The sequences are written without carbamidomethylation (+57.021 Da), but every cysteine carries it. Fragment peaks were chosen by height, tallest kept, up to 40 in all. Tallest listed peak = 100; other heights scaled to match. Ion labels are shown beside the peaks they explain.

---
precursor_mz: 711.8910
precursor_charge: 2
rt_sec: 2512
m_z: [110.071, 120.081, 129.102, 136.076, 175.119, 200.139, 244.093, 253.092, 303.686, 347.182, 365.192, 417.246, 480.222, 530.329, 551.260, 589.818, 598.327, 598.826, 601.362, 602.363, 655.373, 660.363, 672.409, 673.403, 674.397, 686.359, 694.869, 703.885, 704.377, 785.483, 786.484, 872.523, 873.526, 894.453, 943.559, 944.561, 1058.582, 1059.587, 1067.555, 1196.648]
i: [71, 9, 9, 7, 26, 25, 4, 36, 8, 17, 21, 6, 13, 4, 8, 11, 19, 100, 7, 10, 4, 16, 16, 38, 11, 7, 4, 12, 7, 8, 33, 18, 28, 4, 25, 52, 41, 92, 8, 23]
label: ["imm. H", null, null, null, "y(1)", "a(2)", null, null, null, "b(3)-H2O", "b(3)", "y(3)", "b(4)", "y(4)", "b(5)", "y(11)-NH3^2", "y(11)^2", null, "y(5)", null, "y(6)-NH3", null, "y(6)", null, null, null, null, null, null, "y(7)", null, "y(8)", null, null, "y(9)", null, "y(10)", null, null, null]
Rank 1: NLHDASIAAILER
How sure: 99%
PTMs: none
Molecular formula: C61H103N19O20
Theoretical neutral mass: 1421.7627 Da
Precursor error: +3.4 ppm
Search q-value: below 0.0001
Precursor neutral mass: 1421.767 Da
Residues the ladder does not order: N1-L2, L11-E12

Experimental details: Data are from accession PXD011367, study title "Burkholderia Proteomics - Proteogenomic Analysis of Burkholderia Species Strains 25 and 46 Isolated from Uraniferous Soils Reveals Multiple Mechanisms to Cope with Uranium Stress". organism=Burkholderia sp. H5.7(2011). Two Burkholderia strains isolated from uranium-contaminated soil were grown in microcosms with or without uranyl nitrate to study how they cope with uranium stress. Cell proteomes from treated and untreated cultures at day 1, the time of maximum uranium depletion, were compared by label-free shotgun proteomics alongside genome sequencing. Conditions of this sample: strain: SRS-46; genome: SAMN08567954; material: cells; treatment: uranyl nitrate; dose: 1000 µM uranium; time: 1 day; medium: 4 M medium with 0.04% yeast extract. Protein cleavage by trypsin. Mass spectrometer: Q Exactive.